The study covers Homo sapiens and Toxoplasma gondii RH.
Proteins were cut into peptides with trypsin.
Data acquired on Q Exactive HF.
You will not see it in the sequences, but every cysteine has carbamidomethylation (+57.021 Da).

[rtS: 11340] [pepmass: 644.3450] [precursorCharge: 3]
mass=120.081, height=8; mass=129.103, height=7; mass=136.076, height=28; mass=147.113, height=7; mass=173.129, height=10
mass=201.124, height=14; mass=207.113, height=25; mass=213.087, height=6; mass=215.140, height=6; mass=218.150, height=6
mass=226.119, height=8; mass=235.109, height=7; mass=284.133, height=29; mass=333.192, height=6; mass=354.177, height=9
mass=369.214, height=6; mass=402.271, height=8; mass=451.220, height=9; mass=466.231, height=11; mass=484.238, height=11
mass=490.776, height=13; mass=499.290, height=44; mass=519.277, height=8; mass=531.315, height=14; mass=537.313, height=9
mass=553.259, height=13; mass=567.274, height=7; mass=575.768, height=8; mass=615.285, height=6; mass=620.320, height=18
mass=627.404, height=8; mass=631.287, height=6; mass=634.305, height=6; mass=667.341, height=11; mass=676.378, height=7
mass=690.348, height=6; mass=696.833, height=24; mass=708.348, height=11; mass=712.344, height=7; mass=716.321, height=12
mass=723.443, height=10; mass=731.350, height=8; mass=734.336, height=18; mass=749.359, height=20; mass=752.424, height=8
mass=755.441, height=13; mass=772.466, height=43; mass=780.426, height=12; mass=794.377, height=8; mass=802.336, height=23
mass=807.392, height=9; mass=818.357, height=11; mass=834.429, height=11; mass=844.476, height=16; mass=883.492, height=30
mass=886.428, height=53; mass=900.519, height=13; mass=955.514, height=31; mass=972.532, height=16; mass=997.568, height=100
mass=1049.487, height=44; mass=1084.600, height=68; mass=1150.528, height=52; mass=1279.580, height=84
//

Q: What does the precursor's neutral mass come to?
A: A neutral mass of 1930.013 Da follows from (m/z − 1.00728) × 3.

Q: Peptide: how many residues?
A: The peptide has 18 residues.

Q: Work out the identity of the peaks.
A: {"147.113": "y1 +K", "218.150": "y2 +A", "402.271": "y4 +AL", "531.315": "y5 +E", "900.519": "y8 +QQL", "997.568": "y9 +P", "499.290": "y9 2+", "1084.600": "y10 +S", "451.220": "b4", "734.336": "b7 +PDA", "129.103": "y1-H2O", "201.124": "y2-NH3", "883.492": "y8-NH3", "490.776": "y9-NH3 2+", "716.321": "b7-H2O", "354.177": "int. PQQ", "369.214": "int. ALSP", "484.238": "int. PDALS", "667.341": "int. PQQLEA", "136.076": "immonium Y"}

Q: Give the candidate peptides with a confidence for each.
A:
- YSVTPDALSPQQLEALAK - 0.99
Probable co-eluting peptide: AYTSIIETYHETWWK (3+), giving b2 235.109, y2 333.192, y4 620.320, y5 749.359, y6 886.428, y7 1049.487, y8 1150.528, y9 1279.580